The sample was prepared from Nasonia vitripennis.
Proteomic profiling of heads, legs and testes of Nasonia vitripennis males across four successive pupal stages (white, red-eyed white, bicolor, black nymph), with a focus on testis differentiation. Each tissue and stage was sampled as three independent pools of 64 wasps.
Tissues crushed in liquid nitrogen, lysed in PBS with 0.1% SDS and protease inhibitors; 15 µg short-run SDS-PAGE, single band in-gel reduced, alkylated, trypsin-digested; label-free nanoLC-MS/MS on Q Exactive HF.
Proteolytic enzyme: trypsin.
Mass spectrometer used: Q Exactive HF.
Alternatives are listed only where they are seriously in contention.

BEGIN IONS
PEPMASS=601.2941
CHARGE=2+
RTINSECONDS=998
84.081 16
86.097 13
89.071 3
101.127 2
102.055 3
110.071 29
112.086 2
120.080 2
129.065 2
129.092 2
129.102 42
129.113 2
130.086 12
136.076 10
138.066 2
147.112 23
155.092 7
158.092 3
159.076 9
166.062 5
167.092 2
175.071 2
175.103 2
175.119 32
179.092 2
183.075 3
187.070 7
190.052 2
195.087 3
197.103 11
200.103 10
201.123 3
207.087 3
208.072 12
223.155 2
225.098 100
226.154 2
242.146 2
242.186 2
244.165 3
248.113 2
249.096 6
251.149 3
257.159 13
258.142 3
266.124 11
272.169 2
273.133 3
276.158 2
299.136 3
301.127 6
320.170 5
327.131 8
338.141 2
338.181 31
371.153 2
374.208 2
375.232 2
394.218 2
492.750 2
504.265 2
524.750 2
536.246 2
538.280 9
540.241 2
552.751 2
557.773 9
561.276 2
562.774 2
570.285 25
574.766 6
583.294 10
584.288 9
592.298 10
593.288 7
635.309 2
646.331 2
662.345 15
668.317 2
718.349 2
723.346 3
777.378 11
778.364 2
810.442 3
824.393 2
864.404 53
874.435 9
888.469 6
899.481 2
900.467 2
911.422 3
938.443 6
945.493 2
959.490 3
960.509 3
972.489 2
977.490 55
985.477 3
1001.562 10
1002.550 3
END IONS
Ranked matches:
  SHLSDSAETVR, near certain
Modified residues: none | Calculated monoisotopic mass: 1200.5735 Da | Precursor mass error: +0.1 ppm | Explained intensity: 51% | Bonds covered: 7 of 10 | Observed mass: 1200.574 Da | Order not shown by the fragments: S6-E8, T9-V10
Peak annotations: 86.097 [imm. L/I] | 102.055 [imm. E] | 110.071 [imm. H] | 112.086 [imm. R-NH3] | 129.113 [imm. R] | 158.092 [y1-NH3] | 159.076 [SA internal] | 175.119 [y1] | 197.103 [a2] | 201.123 [LS internal] | 207.087 [b2-H2O] | 223.155 [HL-CO internal] | 225.098 [b2] | 251.149 [HL internal] | 257.159 [y2-NH3] | 320.170 [b3-H2O] | 338.181 [b3] | 375.232 [y3] | 540.241 [b5] | 557.773 [y10++] | 662.345 [y6] | 777.378 [y7] | 864.404 [y8] | 977.490 [y9]